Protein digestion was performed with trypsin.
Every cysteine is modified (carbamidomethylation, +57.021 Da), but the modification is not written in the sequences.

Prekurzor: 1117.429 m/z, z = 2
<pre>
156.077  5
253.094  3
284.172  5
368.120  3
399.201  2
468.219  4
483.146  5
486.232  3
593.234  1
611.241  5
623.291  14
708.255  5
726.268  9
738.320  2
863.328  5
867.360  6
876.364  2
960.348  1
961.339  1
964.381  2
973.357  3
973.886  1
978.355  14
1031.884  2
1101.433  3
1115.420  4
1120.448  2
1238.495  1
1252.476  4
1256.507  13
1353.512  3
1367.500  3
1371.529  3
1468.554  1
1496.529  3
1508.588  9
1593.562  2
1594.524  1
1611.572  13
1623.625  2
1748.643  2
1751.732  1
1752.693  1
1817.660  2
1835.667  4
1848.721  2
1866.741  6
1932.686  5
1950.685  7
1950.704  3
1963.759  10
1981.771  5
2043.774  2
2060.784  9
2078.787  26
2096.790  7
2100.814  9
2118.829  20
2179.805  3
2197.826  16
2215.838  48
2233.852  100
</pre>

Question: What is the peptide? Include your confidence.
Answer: DHDDKDHDHHDEDHSDKH (confidence 0.99)

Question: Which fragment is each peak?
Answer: 156.077 (y1) | 253.094 (b2) | 284.172 (y2) | 368.120 (b3) | 399.201 (y3) | 468.219 (y4-H2O) | 483.146 (b4) | 486.232 (y4) | 593.234 (b5-H2O) | 611.241 (b5) | 623.291 (y5) | 708.255 (b6-H2O) | 726.268 (b6) | 738.320 (y6) | 863.328 (b7) | 867.360 (y7) | 876.364 (y14^2) | 960.348 (b8-H2O) | 961.339 (b8-NH3) | 964.381 (y8-H2O) | 978.355 (b8) | 1101.433 (y9-H2O) | 1115.420 (b9) | 1238.495 (y10-H2O) | 1252.476 (b10) | 1256.507 (y10) | 1353.512 (y11-H2O) | 1367.500 (b11) | 1371.529 (y11) | 1468.554 (a12) | 1496.529 (b12) | 1508.588 (y12) | 1593.562 (b13-H2O) | 1611.572 (b13) | 1623.625 (y13) | 1748.643 (b14) | 1751.732 (y14) | 1817.660 (b15-H2O) | 1835.667 (b15) | 1848.721 (y15-H2O) | 1866.741 (y15) | 1932.686 (b16-H2O) | 1950.685 (b16) | 1963.759 (y16-H2O) | 1981.771 (y16) | 2060.784 (b17-H2O) | 2078.787 (b17) | 2100.814 (y17-H2O) | 2118.829 (y17) | 2233.852 (p)

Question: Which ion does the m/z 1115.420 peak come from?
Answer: Peak at m/z 1115.420, assigned b9: the first 9 residues (DHDDKDHDH), charge 1+.

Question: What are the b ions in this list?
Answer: b2, b3, b4, b5, b6, b7, b8, b9, b10, b11, b12, b13, b14, b15, b16 and b17.

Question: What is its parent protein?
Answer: Zinc ABC transporter substrate-binding protein (BB468_07575, A0AB36S1Z1, Helicobacter pylori), residues 139 to 156 (shared; other genes: 11).